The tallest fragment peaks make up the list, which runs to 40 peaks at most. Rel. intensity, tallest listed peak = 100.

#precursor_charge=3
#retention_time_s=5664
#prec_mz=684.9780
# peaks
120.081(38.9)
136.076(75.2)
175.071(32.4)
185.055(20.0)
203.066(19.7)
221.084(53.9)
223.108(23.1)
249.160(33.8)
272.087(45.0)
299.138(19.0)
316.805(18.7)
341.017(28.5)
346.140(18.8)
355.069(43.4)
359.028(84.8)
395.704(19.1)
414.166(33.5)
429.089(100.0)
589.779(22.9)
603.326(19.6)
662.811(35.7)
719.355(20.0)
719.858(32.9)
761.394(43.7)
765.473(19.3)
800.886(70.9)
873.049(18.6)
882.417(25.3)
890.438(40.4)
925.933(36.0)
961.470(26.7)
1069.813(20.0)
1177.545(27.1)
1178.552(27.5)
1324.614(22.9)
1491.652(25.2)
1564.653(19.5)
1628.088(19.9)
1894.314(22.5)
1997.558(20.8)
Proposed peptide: DSSYYIFSEAESAGHYVK, probability 99%
Modified residues: none; Error: +0.4 ppm; Intensity explained: 52%; Protein match: Glucosidase II subunit alpha (CHLRE_03g190500v5, A0A2K3DYA8); Protein's organism: Chlamydomonas reinhardtii; Observed mass: 2051.912 Da
Fragment annotation:
603.33 → y5
761.39 → y7
890.44 → y8
961.47 → y9
1177.55 → y11
1324.61 → y12
662.81 → y12^2
719.36 → y13^2
800.89 → y14^2
882.42 → y15^2
925.93 → y16^2
203.07 → b2
185.06 → b2-H2O
272.09 → b3-H2O
175.07 → a2
414.17 → int SYY
120.08 → imm(F)
136.08 → imm(Y)
719.86 → y13^2 13C
1178.55 → y11 13C

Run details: The material is from Chlamydomonas reinhardtii. Sample details: material: soluble secretome of mating gametes; extract: SDS-PAGE gel slice, tryptic digest. Proteins were cut into peptides with trypsin. MS used: Orbitrap Fusion.